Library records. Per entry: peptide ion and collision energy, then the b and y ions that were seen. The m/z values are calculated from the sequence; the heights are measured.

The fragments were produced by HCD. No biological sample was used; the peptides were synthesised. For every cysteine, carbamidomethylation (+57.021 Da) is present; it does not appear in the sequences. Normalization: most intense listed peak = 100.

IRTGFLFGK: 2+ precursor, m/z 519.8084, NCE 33
```text
147.11/37% = y1
204.13/87% = y2
270.19/6% = b2
288.17/1% = b5++
344.71/2% = b6++
351.20/41% = y3
371.24/1% = b3
463.27/3% = y8++
464.29/6% = y4
575.33/49% = b5
611.36/2% = y5
668.38/3% = y6
688.41/100% = b6
769.42/10% = y7
835.48/51% = b7
892.50/34% = b8
925.53/1% = y8
```

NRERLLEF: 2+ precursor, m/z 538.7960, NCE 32
```text
166.09/64% = y1
271.15/14% = b2
278.65/30% = b4++
295.13/11% = y2
335.19/12% = b5++
391.74/21% = b6++
400.19/14% = b3
408.21/3% = y3
456.26/100% = b7++
481.77/8% = y7++
556.30/6% = b4
677.40/18% = y5
806.44/41% = y6
```

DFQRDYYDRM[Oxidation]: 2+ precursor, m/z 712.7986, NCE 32
```text
166.05/42% = y1
263.10/16% = b2
322.15/42% = y2
391.16/5% = b3
437.18/5% = y3
547.26/16% = b4
600.24/11% = y4
630.28/58% = b9++
655.29/100% = y9++
662.29/63% = b5
763.31/21% = y5
825.35/11% = b6
878.33/11% = y6
988.42/42% = b7
1103.44/89% = b8
```

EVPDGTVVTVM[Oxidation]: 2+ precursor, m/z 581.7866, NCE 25
```text
166.05/100% = y1
229.12/8% = b2
265.12/21% = y2
366.17/24% = y3
465.24/10% = y4
564.31/2% = y5
698.34/5% = b7
797.40/8% = b8
898.45/8% = b9
934.46/22% = y9
997.52/13% = b10
```

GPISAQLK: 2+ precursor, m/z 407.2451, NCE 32
```text
147.11/23% = y1
155.08/100% = b2
260.20/34% = y2
268.17/5% = b3
355.20/4% = b4
378.73/9% = y7++
388.26/11% = y3
459.29/18% = y4
546.32/86% = y5
659.41/43% = y6
```

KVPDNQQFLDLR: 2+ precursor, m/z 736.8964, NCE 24
```text
175.12/2% = y1
228.17/6% = b2
288.20/21% = y2
403.23/1% = y3
440.25/2% = b4
623.31/100% = y10++
663.38/3% = y5
672.85/10% = y11++
791.44/2% = y6
919.50/2% = y7
1033.54/6% = y8
1148.57/3% = y9
1185.59/10% = b10
1245.62/33% = y10
1344.69/2% = y11
```

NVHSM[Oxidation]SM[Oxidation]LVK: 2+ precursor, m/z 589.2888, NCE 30
```text
147.11/35% = y1
214.12/12% = b2
246.18/11% = y2
351.18/30% = b3
359.27/3% = y3
410.16/8% = b7++
438.21/4% = b4
482.73/100% = y8++
532.27/9% = y9++
593.33/4% = y5
740.37/3% = y6
819.31/11% = b7
827.40/39% = y7
932.40/13% = b8
964.46/31% = y8
1031.46/11% = b9
```